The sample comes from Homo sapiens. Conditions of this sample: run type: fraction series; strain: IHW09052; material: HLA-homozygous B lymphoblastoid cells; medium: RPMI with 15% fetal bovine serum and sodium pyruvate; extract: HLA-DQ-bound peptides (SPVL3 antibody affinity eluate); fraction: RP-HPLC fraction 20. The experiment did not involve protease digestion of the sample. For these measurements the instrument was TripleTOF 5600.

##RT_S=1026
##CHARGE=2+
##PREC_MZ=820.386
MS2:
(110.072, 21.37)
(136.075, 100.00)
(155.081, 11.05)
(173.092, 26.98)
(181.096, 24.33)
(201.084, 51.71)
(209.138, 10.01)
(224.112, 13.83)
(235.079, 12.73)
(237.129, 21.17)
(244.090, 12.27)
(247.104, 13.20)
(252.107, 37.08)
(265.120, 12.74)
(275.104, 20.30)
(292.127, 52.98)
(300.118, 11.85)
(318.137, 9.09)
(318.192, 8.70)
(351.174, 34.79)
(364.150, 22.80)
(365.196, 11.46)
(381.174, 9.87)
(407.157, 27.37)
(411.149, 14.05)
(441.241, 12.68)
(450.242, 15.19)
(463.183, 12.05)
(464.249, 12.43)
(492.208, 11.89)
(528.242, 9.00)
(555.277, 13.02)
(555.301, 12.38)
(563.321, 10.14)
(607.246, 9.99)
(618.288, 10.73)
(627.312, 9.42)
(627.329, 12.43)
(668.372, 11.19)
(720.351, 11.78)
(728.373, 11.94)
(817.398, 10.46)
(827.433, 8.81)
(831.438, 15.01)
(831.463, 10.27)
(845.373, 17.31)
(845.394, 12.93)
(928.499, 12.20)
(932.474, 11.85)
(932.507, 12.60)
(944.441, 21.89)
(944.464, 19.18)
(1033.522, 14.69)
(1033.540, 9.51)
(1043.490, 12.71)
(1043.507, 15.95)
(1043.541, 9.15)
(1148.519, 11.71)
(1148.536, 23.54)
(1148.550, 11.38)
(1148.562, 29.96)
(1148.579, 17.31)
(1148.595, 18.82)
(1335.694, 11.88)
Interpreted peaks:
- y4, 441.241
- y6 +IN, 668.372
- y7 +Y, 831.438
- y8 +T, 932.474
- y9 +T, 1033.540
- y10 +D, 1148.562
- y12++ +YQ, 720.351
- b2 +AE, 201.084
- b3 +Y, 364.150
- b4 +Q, 492.208
- b5 +D, 607.246
- a2, 173.092
- internal INH, 365.196
- internal YQD, 407.157
- internal NHVV, 450.242
- imm. H, 110.072
- imm. Y, 136.075
Suggested sequence: AEYQDTTYINHVVS
ID confidence: very high
Alternative assignments: none close
Modifications: none
Formula: C72H106N18O26
Monoisotopic mass: 1638.7526 Da
Share of listed intensity explained: 36%
Bond coverage: 8 of 13
Protein match: Cathepsin Z (CTSZ, Q9UBR2)
Protein's organism: Homo sapiens
Measured neutral mass: 1638.757 Da